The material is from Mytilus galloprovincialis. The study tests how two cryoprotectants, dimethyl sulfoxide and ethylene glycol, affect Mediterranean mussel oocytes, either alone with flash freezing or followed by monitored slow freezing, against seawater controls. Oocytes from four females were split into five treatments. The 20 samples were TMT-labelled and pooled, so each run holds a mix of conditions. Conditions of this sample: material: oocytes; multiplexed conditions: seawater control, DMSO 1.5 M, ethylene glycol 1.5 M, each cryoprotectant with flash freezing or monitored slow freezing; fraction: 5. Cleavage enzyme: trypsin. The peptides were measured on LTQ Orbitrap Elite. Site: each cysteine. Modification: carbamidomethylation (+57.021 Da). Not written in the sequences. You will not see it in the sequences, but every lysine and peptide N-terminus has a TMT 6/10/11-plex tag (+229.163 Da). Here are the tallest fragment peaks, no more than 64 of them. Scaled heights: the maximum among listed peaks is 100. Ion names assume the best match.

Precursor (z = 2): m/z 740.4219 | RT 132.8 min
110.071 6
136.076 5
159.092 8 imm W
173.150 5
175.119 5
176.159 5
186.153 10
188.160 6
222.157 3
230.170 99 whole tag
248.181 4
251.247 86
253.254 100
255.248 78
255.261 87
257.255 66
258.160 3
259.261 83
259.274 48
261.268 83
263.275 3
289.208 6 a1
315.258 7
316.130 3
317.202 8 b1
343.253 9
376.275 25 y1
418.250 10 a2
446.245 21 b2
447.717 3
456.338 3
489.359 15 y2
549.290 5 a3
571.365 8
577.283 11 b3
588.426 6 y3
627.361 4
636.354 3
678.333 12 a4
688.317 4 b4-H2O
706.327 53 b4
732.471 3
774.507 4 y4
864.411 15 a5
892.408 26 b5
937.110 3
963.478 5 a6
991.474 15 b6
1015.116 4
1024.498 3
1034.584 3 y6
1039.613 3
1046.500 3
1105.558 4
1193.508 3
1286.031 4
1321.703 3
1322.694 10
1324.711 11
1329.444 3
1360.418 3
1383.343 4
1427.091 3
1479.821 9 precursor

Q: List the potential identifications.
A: SEMEWVIK, strong, 90%

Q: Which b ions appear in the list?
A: b1, b2, b3, b4, b5 and b6.

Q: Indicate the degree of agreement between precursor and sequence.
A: theoretical_mz=740.4177; error=+5.6 ppm.

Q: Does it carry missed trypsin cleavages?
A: No site was missed.